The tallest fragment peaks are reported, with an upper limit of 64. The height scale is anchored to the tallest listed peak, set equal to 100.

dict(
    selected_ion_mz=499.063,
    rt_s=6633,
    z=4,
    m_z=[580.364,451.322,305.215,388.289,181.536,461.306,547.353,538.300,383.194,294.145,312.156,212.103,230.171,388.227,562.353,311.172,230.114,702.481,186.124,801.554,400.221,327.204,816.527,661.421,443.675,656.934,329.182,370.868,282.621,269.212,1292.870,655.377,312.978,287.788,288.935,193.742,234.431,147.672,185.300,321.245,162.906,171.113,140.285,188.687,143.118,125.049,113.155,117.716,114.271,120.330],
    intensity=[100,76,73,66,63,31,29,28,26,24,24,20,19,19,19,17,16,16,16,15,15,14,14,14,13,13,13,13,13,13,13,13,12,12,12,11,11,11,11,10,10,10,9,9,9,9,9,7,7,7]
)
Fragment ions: 212.103 = b2-H2O+ | 230.114 = b2+ | 305.215 = intact tag | 311.172 = b3-H2O+ | 312.156 = b3-NH3+ | 327.204 = int(VAVG) | 329.182 = b3+ | 383.194 = b4-NH3+ | 400.221 = b4+ | 451.322 = y1+ | 538.300 = b6-H2O+ | 562.353 = y2-H2O+ | 580.364 = y2+ | 655.377 = b7+ | 661.421 = y3-H2O+ | 702.481 = int(GVIK[TMTpro])
Ranking:
#1 QTVAVGVIK[TMTpro]NVEK[TMTpro] - firm
Modifications: a TMTpro tag on K9 and a TMTpro tag on K13; Calculated monoisotopic mass: 1992.2229 Da; Explained intensity: 47%; Bond coverage: 6 of 12; Protein's organism: Mus musculus; Measured neutral mass: 1992.223 Da; Stretches of unproven order: Q1-T2, V5-V7, I8-V11

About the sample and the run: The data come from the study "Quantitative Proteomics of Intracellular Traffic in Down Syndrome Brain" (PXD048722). Material from Mus musculus was analysed. Sample details: strain: Ts65Dn x B6C3F1 offspring; material: cerebral cortex synaptic fraction; extract: Triton-insoluble synaptic fraction. Enzyme used for proteolysis: trypsin. Analysis was carried out on Orbitrap Fusion.